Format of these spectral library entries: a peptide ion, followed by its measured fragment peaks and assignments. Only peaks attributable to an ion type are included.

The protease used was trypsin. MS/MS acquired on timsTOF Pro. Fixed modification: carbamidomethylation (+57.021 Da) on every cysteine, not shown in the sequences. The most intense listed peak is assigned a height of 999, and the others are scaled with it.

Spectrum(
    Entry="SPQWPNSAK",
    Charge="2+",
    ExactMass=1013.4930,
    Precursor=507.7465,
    data=[(284.1390, 49, "internal-WP"), (305.1820, 113, "y3"), (313.1500, 34, "b3"), (370.1710, 23, "internal-PNSA"), (419.2300, 102, "y4"), (516.2730, 644, "y5"), (684.3490, 116, "y6-H2O"), (685.3290, 317, "y6-NH3"), (693.2990, 37, "b6-NH3"), (702.3500, 999, "y6"), (812.4120, 107, "y7-H2O"), (813.3780, 376, "y7-NH3"), (830.4120, 376, "y7"), (850.3830, 67, "b8-H2O"), (927.4600, 526, "y8")]
)
Est. probability: 99%

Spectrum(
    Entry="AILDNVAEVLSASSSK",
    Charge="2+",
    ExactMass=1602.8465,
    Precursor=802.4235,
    data=[(300.1550, 42, "internal-VAE"), (400.1800, 51, "internal-DNVA"), (510.2610, 49, "b5-NH3"), (527.2840, 95, "b5"), (539.2870, 42, "y11(2+)"), (548.2640, 60, "y6-H2O"), (566.2750, 281, "y6"), (598.3500, 164, "a6"), (609.3270, 335, "b6-NH3"), (626.3460, 296, "b6"), (679.3570, 147, "y7"), (680.3620, 354, "b7-NH3"), (697.3720, 117, "b7"), (710.3550, 85, "y14(2+)"), (761.4190, 64, "y8-NH3"), (766.9240, 58, "y15(2+)"), (778.4150, 169, "y8"), (826.4270, 85, "b8"), (907.4680, 605, "y9"), (925.5000, 88, "b9"), (960.5090, 63, "y10-H2O"), (978.4960, 999, "y10"), (1077.5670, 70, "y11"), (1191.6270, 121, "y12"), (1289.6310, 46, "y13-NH3"), (1306.6410, 330, "y13"), (1402.6930, 96, "y14-NH3"), (1419.7440, 330, "y14")]
)
Est. probability: 99%